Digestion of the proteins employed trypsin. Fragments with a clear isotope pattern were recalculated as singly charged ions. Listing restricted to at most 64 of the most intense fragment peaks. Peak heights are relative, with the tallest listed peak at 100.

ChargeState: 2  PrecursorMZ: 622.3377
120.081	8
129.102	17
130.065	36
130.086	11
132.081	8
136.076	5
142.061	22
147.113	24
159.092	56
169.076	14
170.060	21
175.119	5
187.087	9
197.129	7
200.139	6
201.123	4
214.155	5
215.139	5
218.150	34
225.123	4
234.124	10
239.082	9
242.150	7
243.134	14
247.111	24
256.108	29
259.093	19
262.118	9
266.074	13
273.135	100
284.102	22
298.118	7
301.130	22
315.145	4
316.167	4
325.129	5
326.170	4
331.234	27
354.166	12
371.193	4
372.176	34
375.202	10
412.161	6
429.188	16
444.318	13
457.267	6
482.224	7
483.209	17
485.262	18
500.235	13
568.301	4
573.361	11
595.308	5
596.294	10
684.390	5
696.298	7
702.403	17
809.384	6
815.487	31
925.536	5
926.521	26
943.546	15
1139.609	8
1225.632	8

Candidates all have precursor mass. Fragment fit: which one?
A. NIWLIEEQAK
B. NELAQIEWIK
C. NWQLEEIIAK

C
Matches (b and y ions) = 2 for A, 1 for B and 10 for C.

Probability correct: 99%
Assignments:
y1	147.11
y2	218.15
y3	331.23
y4	444.32
y5	573.36
y6	702.40
y7	815.49
y8	943.55
b2	301.13
b3	429.19
y1-H2O	129.10
y1-NH3	130.09
y2-H2O	200.14
y2-NH3	201.12
y6-H2O	684.39
y8-H2O	925.54
y8-NH3	926.52
b2-NH3	284.10
b3-NH3	412.16
a2	273.14
int QL-CO	214.16
int LE-CO	215.14
int LE-H2O	225.12
int QL	242.15
int LE	243.13
int EE	259.09
int WQ	315.15
int LEE-H2O	354.17
int QLE	371.19
int LEE	372.18
int LEEI	485.26
int QLEE	500.24
imm W	159.09